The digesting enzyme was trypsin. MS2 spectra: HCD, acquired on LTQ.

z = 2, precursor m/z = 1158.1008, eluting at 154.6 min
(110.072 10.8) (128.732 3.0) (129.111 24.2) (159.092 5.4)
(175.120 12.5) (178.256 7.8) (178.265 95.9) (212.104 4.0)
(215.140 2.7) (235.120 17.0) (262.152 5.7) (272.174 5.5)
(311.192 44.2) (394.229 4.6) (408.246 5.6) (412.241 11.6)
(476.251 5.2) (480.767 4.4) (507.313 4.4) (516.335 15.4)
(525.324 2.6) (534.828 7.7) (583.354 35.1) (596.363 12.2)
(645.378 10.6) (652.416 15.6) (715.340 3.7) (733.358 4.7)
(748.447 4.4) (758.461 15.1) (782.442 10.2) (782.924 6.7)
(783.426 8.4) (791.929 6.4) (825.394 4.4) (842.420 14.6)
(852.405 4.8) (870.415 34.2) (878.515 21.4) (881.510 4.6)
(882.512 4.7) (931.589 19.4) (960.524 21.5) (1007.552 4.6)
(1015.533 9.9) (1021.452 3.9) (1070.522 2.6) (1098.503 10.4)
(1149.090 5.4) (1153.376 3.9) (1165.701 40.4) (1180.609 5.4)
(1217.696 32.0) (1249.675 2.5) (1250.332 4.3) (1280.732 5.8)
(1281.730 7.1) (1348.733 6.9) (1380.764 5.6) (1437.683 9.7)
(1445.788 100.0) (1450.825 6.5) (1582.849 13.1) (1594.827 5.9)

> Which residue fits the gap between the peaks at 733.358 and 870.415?
Difference 137.057, in line with histidine (H) (residue mass 137.059).

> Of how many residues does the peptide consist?
Peptide length = 21 residues.

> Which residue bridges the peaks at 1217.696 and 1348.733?
Observed 131.037, residue mass 131.040, matched to methionine (M).

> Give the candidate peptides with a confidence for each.
1. GIDATQFHPMPLEPEPLGLPR (prob. 0.99)

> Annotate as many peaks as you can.
110.07 [imm H] | 175.12 [y1] | 272.17 [y2] | 652.42 [y6] | 715.34 [b7-H2O] | 733.36 [b7] | 782.92 [y14-H2O++] | 783.43 [y14-H2O++ iso1] | 791.93 [y14++] | 842.42 [a8] | 852.41 [b8-H2O] | 870.42 [b8] | 878.52 [y8] | 1007.55 [y9] | 1015.53 [y18++] | 1098.50 [b10] | 1149.09 [precursor-H2O++] | 1217.70 [y11] | 1348.73 [y12] | 1437.68 [b13] | 1445.79 [y13] | 1582.85 [y14]

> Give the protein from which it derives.
Probable glycosyltransferase protein (RHE_CH03105, Q2K5L5), residues 185 to 205.

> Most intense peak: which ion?
The signal at m/z 1445.788 is annotated y13: the last 13 residues (PMPLEPEPLGLPR), charge 1+.

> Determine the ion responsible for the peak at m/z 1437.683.
The peak at m/z 1437.683 is the ion b13, which here means the first 13 residues (GIDATQFHPMPLE), charge 1+.

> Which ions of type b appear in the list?
b7, b8, b10 and b13.